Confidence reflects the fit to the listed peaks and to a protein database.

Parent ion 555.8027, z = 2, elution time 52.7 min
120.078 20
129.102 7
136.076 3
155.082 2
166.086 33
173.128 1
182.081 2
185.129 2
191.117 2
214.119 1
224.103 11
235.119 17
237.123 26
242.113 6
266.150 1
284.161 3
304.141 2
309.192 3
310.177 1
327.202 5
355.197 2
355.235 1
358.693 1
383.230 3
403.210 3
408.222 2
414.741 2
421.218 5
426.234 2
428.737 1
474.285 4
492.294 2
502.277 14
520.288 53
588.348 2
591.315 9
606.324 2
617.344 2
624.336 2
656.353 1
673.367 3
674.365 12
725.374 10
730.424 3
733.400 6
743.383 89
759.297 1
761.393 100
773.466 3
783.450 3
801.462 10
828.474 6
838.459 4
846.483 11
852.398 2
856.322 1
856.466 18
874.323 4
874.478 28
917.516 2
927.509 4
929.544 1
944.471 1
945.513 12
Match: HPSVVPGSIAF
Confidence: 99%
Other possibilities: none in contention
Mods: none
Formula: C52H79N13O14
Precursor error: +3.5 ppm
Organism: Homo sapiens
Neutral mass: 1109.591 Da
Assigned peaks:
155.082	int(PG)
166.086	y1
185.129	int(IA)
224.103	int(PGS-H2O)
235.119	b2
237.123	y2
242.113	int(PGS)
266.150	int(PSV-H2O)
284.161	int(PSV)
304.141	b3-H2O
355.197	int(PGSI)
383.230	int(PSVV)
403.210	b4-H2O
421.218	b4
426.234	int(PGSIA)
428.737	b9-H2O^2
492.294	a5
502.277	b5-H2O
520.288	b5
591.315	y6
617.344	b6
656.353	b7-H2O
674.365	b7
733.400	a8
743.383	b8-H2O
761.393	b8
846.483	a9
856.466	b9-H2O
874.478	b9
917.516	a10
927.509	b10-H2O
945.513	b10

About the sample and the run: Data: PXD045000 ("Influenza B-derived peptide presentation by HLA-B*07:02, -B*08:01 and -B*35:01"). The material is from Homo sapiens. Experimental condition: strain: C1R.B*35:01; material: B-lymphoblastoid cells; genotype: transfected with HLA-B*35:01; treatment: uninfected; extract: HLA class I peptides immunopurified with W6/32 antibody; fraction: pool 3. No protease step here; the peptides were measured undigested. The mass spectrometer was Q Exactive.